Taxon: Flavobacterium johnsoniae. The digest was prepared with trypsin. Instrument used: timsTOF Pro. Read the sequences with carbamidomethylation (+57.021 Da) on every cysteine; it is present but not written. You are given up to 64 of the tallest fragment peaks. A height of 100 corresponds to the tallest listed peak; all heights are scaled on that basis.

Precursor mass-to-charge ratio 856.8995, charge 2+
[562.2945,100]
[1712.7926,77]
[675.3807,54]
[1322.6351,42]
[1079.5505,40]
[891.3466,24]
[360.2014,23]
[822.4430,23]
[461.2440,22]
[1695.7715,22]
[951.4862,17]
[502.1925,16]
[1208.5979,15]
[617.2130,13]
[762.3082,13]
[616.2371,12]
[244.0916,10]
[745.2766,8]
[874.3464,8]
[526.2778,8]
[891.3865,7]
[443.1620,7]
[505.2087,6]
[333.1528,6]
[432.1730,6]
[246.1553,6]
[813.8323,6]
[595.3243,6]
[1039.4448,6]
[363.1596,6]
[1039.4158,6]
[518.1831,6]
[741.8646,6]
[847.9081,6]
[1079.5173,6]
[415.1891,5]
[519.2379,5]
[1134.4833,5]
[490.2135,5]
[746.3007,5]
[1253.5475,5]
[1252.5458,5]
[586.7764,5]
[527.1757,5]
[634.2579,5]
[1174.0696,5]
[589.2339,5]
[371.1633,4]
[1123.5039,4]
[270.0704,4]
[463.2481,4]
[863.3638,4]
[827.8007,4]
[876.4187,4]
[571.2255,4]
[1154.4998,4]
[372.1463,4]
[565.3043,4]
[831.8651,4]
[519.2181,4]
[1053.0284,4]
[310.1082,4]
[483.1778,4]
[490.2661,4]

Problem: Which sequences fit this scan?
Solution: GDAFNEQEFITTNAR 99%

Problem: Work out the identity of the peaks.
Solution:
mz,ion
246.1553,y2
360.2014,y3
461.2440,y4
562.2945,y5
675.3807,y6
822.4430,y7
951.4862,y8
1079.5505,y9
1208.5979,y10
1322.6351,y11
244.0916,b3
505.2087,b5
634.2579,b6
762.3082,b7
891.3466,b8
1252.5458,b11
616.2371,b6-18
617.2130,b6-17
745.2766,b7-17
1134.4833,b10-17
847.9081,parent-18^2+
1712.7926,parent
519.2181,int(FNEQ)
1253.5475,b11 isotope

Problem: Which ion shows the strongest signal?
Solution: The m/z 562.2945 peak is y5, meaning the last 5 residues (TTNAR), charge 1+.